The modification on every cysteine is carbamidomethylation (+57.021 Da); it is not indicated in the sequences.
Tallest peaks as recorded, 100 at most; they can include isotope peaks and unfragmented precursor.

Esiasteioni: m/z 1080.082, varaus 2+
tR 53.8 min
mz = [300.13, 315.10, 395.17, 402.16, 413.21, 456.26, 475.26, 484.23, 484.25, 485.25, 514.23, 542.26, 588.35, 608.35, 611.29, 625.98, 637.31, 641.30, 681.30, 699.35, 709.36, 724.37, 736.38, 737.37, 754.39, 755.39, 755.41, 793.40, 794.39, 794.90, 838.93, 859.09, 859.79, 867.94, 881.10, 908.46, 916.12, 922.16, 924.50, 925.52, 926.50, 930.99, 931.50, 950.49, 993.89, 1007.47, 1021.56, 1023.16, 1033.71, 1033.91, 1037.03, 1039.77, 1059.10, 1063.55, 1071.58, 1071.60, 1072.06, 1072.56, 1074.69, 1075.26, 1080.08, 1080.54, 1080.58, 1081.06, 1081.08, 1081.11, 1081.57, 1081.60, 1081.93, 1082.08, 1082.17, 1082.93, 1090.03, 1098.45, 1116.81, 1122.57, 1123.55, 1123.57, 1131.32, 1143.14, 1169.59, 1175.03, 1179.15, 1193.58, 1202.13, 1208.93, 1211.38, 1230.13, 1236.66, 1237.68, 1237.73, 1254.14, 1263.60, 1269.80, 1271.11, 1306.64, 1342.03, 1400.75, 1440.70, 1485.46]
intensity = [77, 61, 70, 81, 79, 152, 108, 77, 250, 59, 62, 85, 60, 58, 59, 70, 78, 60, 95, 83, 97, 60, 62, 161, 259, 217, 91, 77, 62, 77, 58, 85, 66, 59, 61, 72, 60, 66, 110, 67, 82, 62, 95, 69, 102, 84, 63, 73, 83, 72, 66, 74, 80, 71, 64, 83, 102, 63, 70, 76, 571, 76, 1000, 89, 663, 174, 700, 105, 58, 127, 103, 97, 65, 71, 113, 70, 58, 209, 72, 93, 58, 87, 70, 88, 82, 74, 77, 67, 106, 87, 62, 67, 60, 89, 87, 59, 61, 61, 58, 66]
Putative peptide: EGLLAGNVGLIFTNGDLNTIK [probable, 90%]
Modified residues: none | Molecular formula: C96H159N25O31 | Calculated mass: 2158.1634 Da | From protein: 60S large subunit ribosomal protein uL10 (A0A7L5NT17) | Protein positions: 107-127 | Precursor neutral mass: 2158.149 Da
Annotation:
- 475.26: y4
- 588.35: y5
- 1122.57: y10
- 300.13: b3
- 413.21: b4
- 484.25: b5
- 754.39: b8
- 924.50: b10
- 395.17: b4-H2O
- 637.31: b7-H2O
- 736.38: b8-H2O
- 737.37: b8-NH3
- 793.40: b9-H2O
- 485.25: b5 13C
- 925.52: b10 13C
- 1123.55: y10 13C

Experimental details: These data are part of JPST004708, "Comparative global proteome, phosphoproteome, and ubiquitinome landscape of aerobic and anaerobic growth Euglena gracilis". Organism of origin: Euglena gracilis. Experimental condition: strain: NIES-48; material: cells; treatment: anaerobic (sealed, dark, no shaking, 2 days); medium: nitrogen-free modified Cramer-Myers medium pH 3.5; extract: K-epsilon-GG ubiquitin remnant peptide enrichment; method: timsTOF HT, 60 min gradient, DDA. Protease used: trypsin. Fragment m/z values are accurate only to about 0.5.